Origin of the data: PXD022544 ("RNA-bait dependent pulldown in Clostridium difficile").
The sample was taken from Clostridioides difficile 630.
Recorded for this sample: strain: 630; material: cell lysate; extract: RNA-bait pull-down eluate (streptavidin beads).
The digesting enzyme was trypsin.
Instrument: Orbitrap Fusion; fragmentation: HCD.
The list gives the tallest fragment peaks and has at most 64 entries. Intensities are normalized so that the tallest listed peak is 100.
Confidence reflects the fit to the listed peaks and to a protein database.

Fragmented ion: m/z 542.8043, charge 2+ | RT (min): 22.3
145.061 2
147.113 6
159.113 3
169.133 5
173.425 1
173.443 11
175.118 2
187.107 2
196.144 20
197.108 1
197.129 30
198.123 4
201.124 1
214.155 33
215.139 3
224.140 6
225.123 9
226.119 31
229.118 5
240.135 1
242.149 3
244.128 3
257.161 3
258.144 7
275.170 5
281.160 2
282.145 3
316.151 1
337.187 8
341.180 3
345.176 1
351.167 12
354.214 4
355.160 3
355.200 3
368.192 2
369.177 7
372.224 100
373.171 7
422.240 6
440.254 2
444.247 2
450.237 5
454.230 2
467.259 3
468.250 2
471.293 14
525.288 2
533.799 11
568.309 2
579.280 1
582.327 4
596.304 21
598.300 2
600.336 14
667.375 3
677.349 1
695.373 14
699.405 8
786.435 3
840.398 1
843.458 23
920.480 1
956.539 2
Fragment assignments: y1 147.113, y2 275.170, y3 372.224, y4 471.293, y5 600.336, y6 699.405, y7 786.435, y8 843.458, y9 956.539, b2 242.149, y2-H2O 257.161, y2-NH3 258.144, y3-H2O 354.214, y3-NH3 355.200, y5-H2O 582.327, b2-H2O 224.140, b2-NH3 225.123, b3-H2O 281.160, b3-NH3 282.145, b4-H2O 368.192, b4-NH3 369.177, b5-H2O 467.259, b5-NH3 468.250, b6-H2O 596.304, b7-H2O 695.373, b9-H2O 920.480, a2 214.155, p-H2O++ 533.799, internal GS 145.061, internal SV-CO 159.113, internal VP-CO 169.133, internal SV 187.107, internal VP 197.129, internal PQ-CO 198.123, internal VE-CO 201.124, internal PQ 226.119, internal VE 229.118, internal GSV 244.128, internal SVE 316.151, internal GSVE 373.171, internal EVPQ 454.230
Leading candidate: QIGSVEVPQK (99%)
PTMs: none
Calculated monoisotopic mass: 1083.5924 Da
Share of listed intensity explained: 82%
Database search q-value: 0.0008
Protein's organism: Clostridioides difficile
Measured neutral mass: 1083.594 Da